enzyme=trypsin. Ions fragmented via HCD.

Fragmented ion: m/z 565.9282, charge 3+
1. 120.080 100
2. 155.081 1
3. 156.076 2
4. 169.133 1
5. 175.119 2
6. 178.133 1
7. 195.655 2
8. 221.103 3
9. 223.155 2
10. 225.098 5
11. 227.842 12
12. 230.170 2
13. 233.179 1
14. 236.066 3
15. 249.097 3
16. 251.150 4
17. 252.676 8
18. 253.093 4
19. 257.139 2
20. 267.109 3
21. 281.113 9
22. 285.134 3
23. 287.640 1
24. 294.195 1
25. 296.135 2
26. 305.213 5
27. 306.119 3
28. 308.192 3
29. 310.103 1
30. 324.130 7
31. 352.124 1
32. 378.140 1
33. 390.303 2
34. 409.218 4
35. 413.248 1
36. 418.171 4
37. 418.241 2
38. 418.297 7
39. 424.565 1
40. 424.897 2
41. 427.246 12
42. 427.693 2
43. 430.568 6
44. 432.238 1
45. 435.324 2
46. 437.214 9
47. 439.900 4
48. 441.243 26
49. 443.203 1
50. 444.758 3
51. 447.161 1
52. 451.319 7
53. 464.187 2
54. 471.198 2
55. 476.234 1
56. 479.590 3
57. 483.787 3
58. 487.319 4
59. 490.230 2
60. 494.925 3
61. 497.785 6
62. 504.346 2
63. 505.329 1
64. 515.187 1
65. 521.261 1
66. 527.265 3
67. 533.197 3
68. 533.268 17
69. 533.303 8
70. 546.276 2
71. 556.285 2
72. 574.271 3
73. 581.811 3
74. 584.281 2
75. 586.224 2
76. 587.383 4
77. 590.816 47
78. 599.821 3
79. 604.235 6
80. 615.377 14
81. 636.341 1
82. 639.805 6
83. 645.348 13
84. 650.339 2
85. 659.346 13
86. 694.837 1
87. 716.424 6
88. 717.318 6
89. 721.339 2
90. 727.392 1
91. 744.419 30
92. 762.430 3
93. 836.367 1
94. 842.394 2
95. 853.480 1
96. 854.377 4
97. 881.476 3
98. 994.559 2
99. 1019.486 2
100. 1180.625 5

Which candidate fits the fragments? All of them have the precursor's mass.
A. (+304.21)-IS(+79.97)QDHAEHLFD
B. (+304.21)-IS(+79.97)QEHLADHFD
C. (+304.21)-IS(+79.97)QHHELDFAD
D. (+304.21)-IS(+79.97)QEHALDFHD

Best fit: B

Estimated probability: 99%
Peak labels: F immonium at 120.080 | b8-H3PO4++ at 590.816 | b4-H3PO4+ at 744.419 | b5-H3PO4++ at 441.243 | parent-H3PO4+++ at 533.268 | b3-H3PO4+ at 615.377 | b9-H3PO4++ at 659.346 | y2+ at 281.113 | int HLAD at 437.214 | b7-H3PO4++ at 533.303 | int ADH at 324.130 | b1+ at 418.297 | b8++ at 639.805 | y5+ at 604.235 | y6+ at 717.318 | b6-H3PO4++ at 497.785 | b8-H3PO4+ at 1180.625 | intact tag at 305.213 | int DH-CO at 225.098 | int DH at 253.093 | b2-H3PO4+ at 487.319 | int HL at 251.150 | y7+ at 854.377 | y3+ at 418.171 | b5-H3PO4+ at 881.476 | int HF at 285.134 | int EH at 267.109 | int EH-H2O at 249.097 | y4+ at 533.197 | b6-H3PO4+ at 994.559 | int HL-CO at 223.155 | int ADHF at 471.198 | y7++ at 427.693 | a1+ at 390.303 | y5-H2O+ at 586.224 | b5++ at 490.230 | b4+ at 842.394 | int HF-CO at 257.139 | y7-H2O+ at 836.367 | y4-H2O+ at 515.187